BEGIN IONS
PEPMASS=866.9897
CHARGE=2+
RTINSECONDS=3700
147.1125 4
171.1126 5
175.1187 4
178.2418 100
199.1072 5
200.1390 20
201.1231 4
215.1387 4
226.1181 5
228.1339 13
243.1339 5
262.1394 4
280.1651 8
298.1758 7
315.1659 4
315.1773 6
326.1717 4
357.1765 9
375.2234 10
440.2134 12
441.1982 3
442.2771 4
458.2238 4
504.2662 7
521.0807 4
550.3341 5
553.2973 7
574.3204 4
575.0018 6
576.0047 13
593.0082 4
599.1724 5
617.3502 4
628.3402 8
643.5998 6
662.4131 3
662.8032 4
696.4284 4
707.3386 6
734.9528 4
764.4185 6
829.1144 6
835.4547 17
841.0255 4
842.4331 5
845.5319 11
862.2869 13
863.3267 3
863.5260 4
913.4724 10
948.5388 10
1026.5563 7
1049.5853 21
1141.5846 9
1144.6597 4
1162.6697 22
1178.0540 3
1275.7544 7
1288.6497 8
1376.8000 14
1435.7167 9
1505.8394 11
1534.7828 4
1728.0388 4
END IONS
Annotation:
147.1125 y1 +K
262.1394 y2 +D
375.2234 y3 +I
504.2662 y4 +E
617.3502 y5 +L
764.4185 y6 +F
835.4547 y7 +A
948.5388 y8 +L
1049.5853 y9 +T
1162.6697 y10 +L
1275.7544 y11 +L
1376.8000 y12 +T
1505.8394 y13 +E
228.1339 b2 +NL
357.1765 b3 +E
458.2238 b4 +T
1144.6597 y10-H2O
440.2134 b4-H2O
441.1982 b4-NH3
553.2973 b5-H2O
200.1390 a2
Matches:
1) NLETLLTLAFLEIDK	0.99
Molecular formula: C80H133N17O25 | Explained intensity: 38% | From protein: Protein phosphatase Mn(2+)-dependent 1K (PPM1K, Q8N3J5) | Residues the ladder does not order: N1-L2

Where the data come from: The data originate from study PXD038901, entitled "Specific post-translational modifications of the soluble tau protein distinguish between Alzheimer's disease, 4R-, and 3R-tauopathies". Taxonomy: Homo sapiens. The protease here was trypsin. How were the spectra acquired? On Orbitrap Fusion Lumos, using HCD.